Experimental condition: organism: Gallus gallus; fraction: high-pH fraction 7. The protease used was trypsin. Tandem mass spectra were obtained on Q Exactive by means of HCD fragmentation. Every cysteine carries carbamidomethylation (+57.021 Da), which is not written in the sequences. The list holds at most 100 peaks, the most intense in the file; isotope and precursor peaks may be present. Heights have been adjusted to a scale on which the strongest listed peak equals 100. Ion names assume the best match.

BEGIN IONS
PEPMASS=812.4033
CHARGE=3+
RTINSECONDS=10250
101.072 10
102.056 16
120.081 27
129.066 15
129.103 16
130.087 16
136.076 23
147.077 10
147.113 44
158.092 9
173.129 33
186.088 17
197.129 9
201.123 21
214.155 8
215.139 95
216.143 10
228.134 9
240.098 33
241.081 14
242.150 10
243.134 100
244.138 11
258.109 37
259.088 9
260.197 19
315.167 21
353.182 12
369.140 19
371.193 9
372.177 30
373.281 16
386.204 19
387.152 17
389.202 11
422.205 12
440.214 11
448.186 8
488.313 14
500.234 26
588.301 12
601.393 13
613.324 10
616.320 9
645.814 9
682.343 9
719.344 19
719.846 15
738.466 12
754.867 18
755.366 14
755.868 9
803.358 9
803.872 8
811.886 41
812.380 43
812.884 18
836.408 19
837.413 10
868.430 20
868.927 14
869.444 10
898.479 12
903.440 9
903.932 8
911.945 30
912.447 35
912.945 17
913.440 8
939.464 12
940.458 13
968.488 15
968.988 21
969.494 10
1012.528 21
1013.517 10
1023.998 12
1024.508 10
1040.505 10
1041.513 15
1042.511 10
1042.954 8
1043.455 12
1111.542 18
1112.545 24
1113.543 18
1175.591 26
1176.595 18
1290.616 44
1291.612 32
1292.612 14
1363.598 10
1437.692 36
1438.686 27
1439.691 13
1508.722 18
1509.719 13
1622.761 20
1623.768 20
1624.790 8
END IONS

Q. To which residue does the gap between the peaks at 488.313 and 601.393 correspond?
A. They sit 113.080 apart, and that matches leucine or isoleucine (L/I) (residue mass 113.084).

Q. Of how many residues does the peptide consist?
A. Length: 20 residues.

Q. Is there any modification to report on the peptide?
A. No, there is none to report.

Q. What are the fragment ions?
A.
147.11  y(1) +K
260.20  y(2) +I
373.28  y(3) +L
488.31  y(4) +D
601.39  y(5) +L
898.48  y(7) +CH
1012.53  y(8) +N
1175.59  y(9) +Y
588.30  y(9)++
1290.62  y(10) +D
645.81  y(10)++
1437.69  y(11) +F
719.34  y(11)++
1508.72  y(12) +A
754.87  y(12)++
1622.76  y(13) +N
868.43  y(14)++ +I
911.95  y(15)++ +S
968.49  y(16)++ +L
243.13  b(2) +LE
372.18  b(3) +E
500.23  b(4) +Q
613.32  b(5) +L
129.10  y(1)-H2O
130.09  y(1)-NH3
903.44  y(15)-NH3++
1024.00  y(17)-NH3++
682.34  b(6)-H2O
215.14  a(2)
158.09  internal-NA-CO
173.13  internal-LS-CO
186.09  internal-NA
201.12  internal-LS
214.16  internal-QL-CO
228.13  internal-IN
240.10  internal-EQ-H2O
242.15  internal-QL
258.11  internal-EQ
315.17  internal-SIN
353.18  internal-EQL-H2O
369.14  internal-EEQ-H2O
371.19  internal-EQL
386.20  internal-SINA
387.15  internal-EEQ
448.19  internal-NAFD
101.07  imm(Q)
102.06  imm(E)
120.08  imm(F)
136.08  imm(Y)
216.14  a(2) isotope
244.14  b(2) isotope
719.85  y(11)++ isotope
755.37  y(12)++ isotope
755.87  y(12)++ 2nd isotope
868.93  y(14)++ isotope
912.45  y(15)++ isotope
912.95  y(15)++ 2nd isotope
913.44  y(15)++ 3rd isotope
968.99  y(16)++ isotope
969.49  y(16)++ 2nd isotope
1024.51  y(17)-NH3++ isotope
1176.60  y(9) isotope
1291.61  y(10) isotope
1292.61  y(10) 2nd isotope
1438.69  y(11) isotope
1439.69  y(11) 2nd isotope
1509.72  y(12) isotope
1623.77  y(13) isotope

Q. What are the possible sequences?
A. LEEQLSINAFDYNCHLDLIK - confident

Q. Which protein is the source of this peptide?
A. Spliceosome associated factor 3, U4/U6 recycling protein (SART3, A0A8V0ZI49, Gallus gallus), residues 54 to 73.

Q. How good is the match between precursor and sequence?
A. The mass error is +1.7 ppm, as the calculated m/z is 812.4019.

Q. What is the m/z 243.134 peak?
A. The peak at m/z 243.134 is assigned to b(2), which represents the first 2 residues (LE), charge 1+.

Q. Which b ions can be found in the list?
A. b2, b3, b4 and b5.